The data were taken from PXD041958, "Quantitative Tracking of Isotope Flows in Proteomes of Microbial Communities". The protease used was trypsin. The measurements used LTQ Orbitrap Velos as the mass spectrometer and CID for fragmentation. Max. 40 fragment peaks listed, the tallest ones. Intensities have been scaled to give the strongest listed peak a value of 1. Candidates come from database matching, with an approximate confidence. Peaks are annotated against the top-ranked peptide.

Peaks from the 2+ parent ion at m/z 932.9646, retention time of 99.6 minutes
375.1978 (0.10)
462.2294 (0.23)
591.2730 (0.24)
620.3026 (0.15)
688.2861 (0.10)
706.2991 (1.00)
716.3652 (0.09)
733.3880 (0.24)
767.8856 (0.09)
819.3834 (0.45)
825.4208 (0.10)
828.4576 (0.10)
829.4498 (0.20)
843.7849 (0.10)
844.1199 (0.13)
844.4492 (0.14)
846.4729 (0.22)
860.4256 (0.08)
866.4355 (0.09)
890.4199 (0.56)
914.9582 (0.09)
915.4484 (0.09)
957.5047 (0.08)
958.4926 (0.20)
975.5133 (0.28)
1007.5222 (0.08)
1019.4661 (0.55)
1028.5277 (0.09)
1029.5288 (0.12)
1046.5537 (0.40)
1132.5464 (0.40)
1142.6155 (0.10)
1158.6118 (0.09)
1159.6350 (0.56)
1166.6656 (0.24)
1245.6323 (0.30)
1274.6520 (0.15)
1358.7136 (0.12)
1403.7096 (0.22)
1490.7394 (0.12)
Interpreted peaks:
- y3, 375.1978
- y4, 462.2294
- y5, 591.2730
- y6, 706.2991
- y7, 819.3834
- y8, 890.4199
- y9, 1019.4661
- y10, 1132.5464
- y11, 1245.6323
- y12, 1358.7136
- y14^2, 825.4208
- b5, 620.3026
- b6, 733.3880
- b7, 846.4729
- b8, 975.5133
- b9, 1046.5537
- b10, 1159.6350
- b11, 1274.6520
- b12, 1403.7096
- b13, 1490.7394
- y6-H2O, 688.2861
- b6-NH3, 716.3652
- b7-H2O, 828.4576
- b7-NH3, 829.4498
- b8-H2O, 957.5047
- b8-NH3, 958.4926
- b9-NH3, 1029.5288
- b10-NH3, 1142.6155
ID: NTYQILLEALDESEAR
Reliability: confident
Mods: none
Mass error: -3.6 ppm
Neutral mass: 1863.915 Da